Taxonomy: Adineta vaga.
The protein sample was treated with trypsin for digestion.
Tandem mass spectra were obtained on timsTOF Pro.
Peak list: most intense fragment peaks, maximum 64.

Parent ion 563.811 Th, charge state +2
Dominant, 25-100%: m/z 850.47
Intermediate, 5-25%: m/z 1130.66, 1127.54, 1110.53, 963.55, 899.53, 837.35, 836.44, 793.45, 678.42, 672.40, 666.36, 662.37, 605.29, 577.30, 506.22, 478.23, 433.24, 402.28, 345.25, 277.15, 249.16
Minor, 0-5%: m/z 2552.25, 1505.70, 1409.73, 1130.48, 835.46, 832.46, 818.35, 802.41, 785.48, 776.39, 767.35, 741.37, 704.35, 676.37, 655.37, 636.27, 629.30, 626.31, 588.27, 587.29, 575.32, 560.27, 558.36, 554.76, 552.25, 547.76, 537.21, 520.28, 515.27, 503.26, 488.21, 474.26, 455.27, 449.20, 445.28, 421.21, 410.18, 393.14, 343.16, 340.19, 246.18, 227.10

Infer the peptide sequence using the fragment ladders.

The precursor ion at m/z 563.811 carries charge 2+, so its neutral mass is 1125.607 Da.

y ladder, read from the C-terminal end, beginning with water plus a proton (19.018):
y2 246.18: +227.16 = possibly K + V (order not shown)
y3 345.25: +99.07 = V
y4 402.28: +57.03 = G
y6 678.42: +276.14 = possibly L/I + Y (order not shown)
y7 793.45: +115.03 = D
y8 850.47: +57.02 = G
y9 963.55: +113.08 = L/I
What is left from the last y ion to MH+: 163.06 = Y

b ladder as read from the N-terminus, with a proton (1.007) as the base:
b2 277.15: +276.14 = possibly L/I + Y (order not shown)
b4 449.20: +172.05 = possibly D + G (order not shown)

Reading, N- to C-terminus: YLGD[276.14 Da]GV[227.16 Da] (unresolved stretches are given as masses). Each L may be isoleucine.

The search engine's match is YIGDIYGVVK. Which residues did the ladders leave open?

IY accounts for the 276.14 gap (calc. 276.147).
VK accounts for the 227.16 gap (calc. 227.163).
Its calculated mass is 1125.607 Da, and the precursor gives 1125.607.

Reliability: very high, 99%
Fragment annotation: 850.47 y8; 249.16 a2; 963.55 y9; 793.45 y7; 277.15 b2; 678.42 y6; 402.28 y4; 433.24 int(IYGV); 345.25 y3; 832.46 y8-H2O; 449.20 b4; 421.21 a4; 246.18 y2